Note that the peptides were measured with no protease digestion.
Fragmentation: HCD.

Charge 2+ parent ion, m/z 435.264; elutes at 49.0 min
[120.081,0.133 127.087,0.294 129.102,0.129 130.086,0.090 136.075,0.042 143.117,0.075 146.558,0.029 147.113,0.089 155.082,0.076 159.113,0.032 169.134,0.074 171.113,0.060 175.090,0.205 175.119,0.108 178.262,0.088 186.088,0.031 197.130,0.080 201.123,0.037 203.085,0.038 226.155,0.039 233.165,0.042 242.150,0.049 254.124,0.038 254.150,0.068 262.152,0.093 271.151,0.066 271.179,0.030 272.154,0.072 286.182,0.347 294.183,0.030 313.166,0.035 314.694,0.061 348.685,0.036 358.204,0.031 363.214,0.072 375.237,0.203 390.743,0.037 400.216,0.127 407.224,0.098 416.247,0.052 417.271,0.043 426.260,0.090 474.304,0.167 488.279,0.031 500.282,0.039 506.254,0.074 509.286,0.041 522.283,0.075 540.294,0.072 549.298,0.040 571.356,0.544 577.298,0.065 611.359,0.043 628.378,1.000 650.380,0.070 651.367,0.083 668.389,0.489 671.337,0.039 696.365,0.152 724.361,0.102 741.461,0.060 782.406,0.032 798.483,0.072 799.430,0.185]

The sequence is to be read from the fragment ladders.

Precursor neutral mass is 868.513 Da (m/z 435.264, charge state 2+).

y-ion ladder, read starting at the C-terminus, from H2O plus a proton (19.018):
y1 175.119: +156.101 = R
y2 262.152: +87.033 = S
y3 375.237: +113.085 = L/I
y4 474.304: +99.067 = V
y5 571.356: +97.052 = P
y6 628.378: +57.022 = G
y7 741.461: +113.083 = L/I
y8 798.483: +57.022 = G
Delta (MH+ - last y): 71.04 = A

The spectrum is assigned to AGLGPVISR, calculated mass 868.513 Da. The ladders do not distinguish L from I.

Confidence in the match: 0.98
Peaks accounted for:
127.087  internal-GP-CO
143.117  internal-GL-CO
155.082  internal-GP
169.134  internal-PV-CO
171.113  internal-GL
175.119  y1
197.130  internal-PV
201.123  internal-IS
242.150  b3
254.150  internal-GPV
262.152  y2
286.182  y5^2+
314.694  y6^2+
375.237  y3
390.743  y8-H2O^2+
426.260  parent-H2O^2+
474.304  y4
571.356  y5
628.378  y6
741.461  y7
798.483  y8